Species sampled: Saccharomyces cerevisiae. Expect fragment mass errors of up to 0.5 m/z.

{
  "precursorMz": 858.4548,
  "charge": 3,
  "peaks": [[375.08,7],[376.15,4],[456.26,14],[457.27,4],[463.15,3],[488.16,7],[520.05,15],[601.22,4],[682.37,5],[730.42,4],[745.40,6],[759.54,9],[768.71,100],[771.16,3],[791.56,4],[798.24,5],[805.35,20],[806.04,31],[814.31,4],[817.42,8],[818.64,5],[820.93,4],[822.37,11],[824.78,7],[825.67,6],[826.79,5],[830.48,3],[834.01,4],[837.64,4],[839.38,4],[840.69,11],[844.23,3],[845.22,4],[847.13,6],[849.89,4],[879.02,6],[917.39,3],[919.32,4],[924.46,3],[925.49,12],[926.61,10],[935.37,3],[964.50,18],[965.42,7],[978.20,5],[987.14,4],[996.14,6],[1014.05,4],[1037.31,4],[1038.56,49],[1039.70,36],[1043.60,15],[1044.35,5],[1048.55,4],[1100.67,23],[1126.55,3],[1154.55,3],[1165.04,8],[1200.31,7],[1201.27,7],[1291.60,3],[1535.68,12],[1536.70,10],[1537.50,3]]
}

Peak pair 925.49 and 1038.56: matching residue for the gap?
Between the peaks lies a gap of 113.07, matching leucine or isoleucine (L/I), for which the residue mass is 113.08.

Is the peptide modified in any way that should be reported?
Yes, namely a TMT 6/10/11-plex tag on the N-terminus and carbamidomethylation on C9.

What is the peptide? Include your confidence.
(+229.16)-LLPEDQLPC(+57.02)TNVFSEILEAR
Match confidence: 99%
Alternative assignments: nothing close

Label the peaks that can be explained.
{"375.08": "y3", "456.26": "b2", "457.27": "b2 isotope", "488.16": "y4", "520.05": "b7++", "601.22": "y5", "682.37": "b4", "730.42": "y6", "759.54": "y13-H2O++", "768.71": "y13++", "805.35": "b12++", "817.42": "y7", "824.78": "y14++", "879.02": "b13++", "925.49": "b6", "964.50": "y8", "965.42": "y8 isotope", "987.14": "b15++", "1038.56": "b7", "1039.70": "b7 isotope", "1043.60": "b16++", "1165.04": "b18++", "1200.31": "b19++", "1535.68": "y13", "1536.70": "y13 isotope"}

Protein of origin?
Mitofusin FZO1 (FZO1, P38297), residues 212 to 231.